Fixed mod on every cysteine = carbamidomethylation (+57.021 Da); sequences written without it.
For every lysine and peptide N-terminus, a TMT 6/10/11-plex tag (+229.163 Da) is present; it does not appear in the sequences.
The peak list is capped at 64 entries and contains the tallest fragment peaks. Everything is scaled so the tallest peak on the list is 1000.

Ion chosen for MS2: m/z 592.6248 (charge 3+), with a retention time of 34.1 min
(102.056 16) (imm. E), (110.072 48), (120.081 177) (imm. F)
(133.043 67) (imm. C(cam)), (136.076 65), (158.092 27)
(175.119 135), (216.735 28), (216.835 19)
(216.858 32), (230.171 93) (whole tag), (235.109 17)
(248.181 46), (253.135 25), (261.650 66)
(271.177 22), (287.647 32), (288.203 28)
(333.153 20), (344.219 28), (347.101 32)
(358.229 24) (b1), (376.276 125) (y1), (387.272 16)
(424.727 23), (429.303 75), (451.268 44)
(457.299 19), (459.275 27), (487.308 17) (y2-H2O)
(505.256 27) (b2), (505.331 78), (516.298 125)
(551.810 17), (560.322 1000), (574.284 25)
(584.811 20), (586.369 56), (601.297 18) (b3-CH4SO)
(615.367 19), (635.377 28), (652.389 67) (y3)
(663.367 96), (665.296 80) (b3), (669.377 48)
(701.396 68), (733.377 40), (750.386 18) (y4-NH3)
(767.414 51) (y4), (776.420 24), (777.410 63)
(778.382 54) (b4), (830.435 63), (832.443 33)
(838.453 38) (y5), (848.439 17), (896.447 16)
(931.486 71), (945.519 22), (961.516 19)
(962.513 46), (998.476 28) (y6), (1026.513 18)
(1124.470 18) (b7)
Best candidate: QM(+15.99)CICADFEK, 0.99
Modified residues: oxidation on M2
Formula: C69[13C]8H124N16[15N]2O23S3
Calculated monoisotopic mass: 1774.8458 Da
Precursor error: +3.8 ppm
Share of listed intensity explained: 24%
Backbone bonds with an ion: 8 of 9
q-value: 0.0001
From protein: Aspartate--tRNA ligase, cytoplasmic (Dars1, P15178)
Residues: 255-264
Order not shown by the fragments: F8-E9

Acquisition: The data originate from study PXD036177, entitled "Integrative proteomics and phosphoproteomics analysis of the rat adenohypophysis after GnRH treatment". This one is from Rattus norvegicus. Experimental condition: material: adenohypophysis; multiplexed conditions: negative control and GnRH (gonadorelin) treated. Proteolytic enzyme: trypsin. MS2 spectra: HCD, acquired on Q Exactive HF.